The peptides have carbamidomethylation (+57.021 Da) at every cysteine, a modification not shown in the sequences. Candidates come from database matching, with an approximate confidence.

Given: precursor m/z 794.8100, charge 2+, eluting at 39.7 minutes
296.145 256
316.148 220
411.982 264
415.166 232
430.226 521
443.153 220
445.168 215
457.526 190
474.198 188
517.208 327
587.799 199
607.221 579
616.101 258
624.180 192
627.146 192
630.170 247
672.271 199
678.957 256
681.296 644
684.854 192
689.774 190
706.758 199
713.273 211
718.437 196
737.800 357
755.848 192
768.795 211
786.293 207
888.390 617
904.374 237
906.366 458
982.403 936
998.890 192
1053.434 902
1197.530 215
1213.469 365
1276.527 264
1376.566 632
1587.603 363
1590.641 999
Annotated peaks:
y6	681.296
y8 +WD	982.403
y9 +A	1053.434
y10 +C	1213.469
b5	607.221
parent-NH3^2	786.293
Plausible peptides:
1. DPYCAWDGTSCTR 0.90
Calculated monoisotopic mass: 1587.6082 Da
Intensity explained: 27%
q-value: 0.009
Order not fixed by the main ion series: D1-Y3, W6-D7, G8-R13

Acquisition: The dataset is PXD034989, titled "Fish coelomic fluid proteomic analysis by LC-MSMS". The peptides result from digestion with trypsin. Analysis was carried out on timsTOF Pro.